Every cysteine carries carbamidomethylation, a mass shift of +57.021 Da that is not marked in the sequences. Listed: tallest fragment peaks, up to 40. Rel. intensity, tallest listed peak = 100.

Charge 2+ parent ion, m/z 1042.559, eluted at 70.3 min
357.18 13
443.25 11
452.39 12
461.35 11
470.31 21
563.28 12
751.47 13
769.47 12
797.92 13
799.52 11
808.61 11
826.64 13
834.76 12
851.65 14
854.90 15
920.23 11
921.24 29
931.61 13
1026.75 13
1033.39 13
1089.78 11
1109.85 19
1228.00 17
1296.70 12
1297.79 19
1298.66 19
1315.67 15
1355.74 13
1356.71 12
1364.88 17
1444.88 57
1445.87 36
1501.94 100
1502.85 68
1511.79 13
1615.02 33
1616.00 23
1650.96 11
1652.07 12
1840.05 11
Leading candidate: GADLLLGPTHEEMFTLLVK (0.99)
Chemical formula: C95H154N22O28S; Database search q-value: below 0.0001; From protein: Proline--tRNA ligase (proS, U1F940); Position in protein: 103-121; Order not fixed by the main ion series: G1-D3, P8-H10, T15-L17, V18-K19
Fragment assignments: 357.18: b4, 452.39: b5-H2O, 470.31: b5, 751.47: y13^2+, 851.65: y7, 920.23: b17^2+, 921.24: y16^2+, 1109.85: y9, 1364.88: b13, 1444.88: y12, 1445.87: y12 13C, 1501.94: y13, 1502.85: y13 13C, 1511.79: b14, 1615.02: y14, 1616.00: y14 13C

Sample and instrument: Material from Cutibacterium granulosum DSM 20700 was analysed. Protease for the digest: trypsin. Acquired on Orbitrap Fusion Lumos with CID. Fragment tolerance: 0.5 m/z.